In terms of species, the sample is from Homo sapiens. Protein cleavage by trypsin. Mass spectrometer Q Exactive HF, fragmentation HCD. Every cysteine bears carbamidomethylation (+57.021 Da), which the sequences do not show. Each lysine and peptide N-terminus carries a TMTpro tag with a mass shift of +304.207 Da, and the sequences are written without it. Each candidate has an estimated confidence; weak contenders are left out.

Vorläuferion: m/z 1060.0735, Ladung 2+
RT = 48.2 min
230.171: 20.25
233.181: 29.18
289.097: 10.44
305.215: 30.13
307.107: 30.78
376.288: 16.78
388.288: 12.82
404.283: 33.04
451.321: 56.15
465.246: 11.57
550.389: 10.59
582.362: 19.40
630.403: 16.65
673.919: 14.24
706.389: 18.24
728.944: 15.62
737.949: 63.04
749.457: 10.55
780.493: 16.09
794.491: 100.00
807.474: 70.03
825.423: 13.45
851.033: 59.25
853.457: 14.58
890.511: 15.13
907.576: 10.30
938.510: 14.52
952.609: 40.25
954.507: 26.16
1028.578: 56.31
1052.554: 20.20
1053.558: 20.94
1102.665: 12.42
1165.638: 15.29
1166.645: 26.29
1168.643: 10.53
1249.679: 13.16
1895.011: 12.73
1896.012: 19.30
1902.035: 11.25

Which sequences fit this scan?
VGGCFLNLM[+15.9949]PQMK
Confidence in the match: 99%
Close rivals: none found

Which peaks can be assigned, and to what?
[(451.321, "y1"), (582.362, "y2"), (807.474, "y4"), (954.507, "y5"), (404.283, "b1"), (825.423, "b5"), (938.510, "b6"), (1052.554, "b7"), (1165.638, "b8"), (890.511, "y5-CH4SO"), (376.288, "a1"), (305.215, "intact tag"), (1053.558, "b7 isotope")]

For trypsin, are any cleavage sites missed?
Missed cleavages: none.